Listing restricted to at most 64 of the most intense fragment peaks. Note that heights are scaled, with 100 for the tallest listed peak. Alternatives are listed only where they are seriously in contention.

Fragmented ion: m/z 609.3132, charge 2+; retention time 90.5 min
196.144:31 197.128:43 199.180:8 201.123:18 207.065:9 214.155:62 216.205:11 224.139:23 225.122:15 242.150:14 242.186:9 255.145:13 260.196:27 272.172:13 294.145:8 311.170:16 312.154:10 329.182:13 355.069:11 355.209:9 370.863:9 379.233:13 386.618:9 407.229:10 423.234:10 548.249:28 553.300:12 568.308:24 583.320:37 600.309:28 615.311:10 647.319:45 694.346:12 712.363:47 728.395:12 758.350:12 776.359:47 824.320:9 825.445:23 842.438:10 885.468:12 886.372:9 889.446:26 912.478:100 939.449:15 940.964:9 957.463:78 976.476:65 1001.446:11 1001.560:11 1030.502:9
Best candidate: QLSLEVEM[Oxidation]PR [99%]
Chemical formula: C51H88N14O18S; Error: -0.3 ppm; Matched intensity: 59%; Bond coverage: 6 of 9; Measured neutral mass: 1216.612 Da
Explained peaks: 272.172 [y2 +PR]; 548.249 [y4 +EM[Oxidation]]; 647.319 [y5 +V]; 776.359 [y6 +E]; 889.446 [y7 +L]; 976.476 [y8 +S]; 242.150 [b2 +QL]; 329.182 [b3 +S]; 255.145 [y2-NH3]; 355.209 [y3-CH4SO]; 583.320 [y5-CH4SO]; 712.363 [y6-CH4SO]; 758.350 [y6-H2O]; 825.445 [y7-CH4SO]; 912.478 [y8-CH4SO]; 224.139 [b2-H2O]; 225.122 [b2-NH3]; 311.170 [b3-H2O]; 312.154 [b3-NH3]; 553.300 [b5-H2O]; 214.155 [a2]; 600.309 [precursor-H2O²⁺]

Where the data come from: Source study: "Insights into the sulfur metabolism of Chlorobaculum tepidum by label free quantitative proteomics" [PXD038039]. The sample comes from Chlorobaculum tepidum TLS. Recorded for this sample: material: whole cell lysate; time: 20 hours post incubation. The peptides result from digestion with trypsin. The spectra were recorded with HCD fragmentation.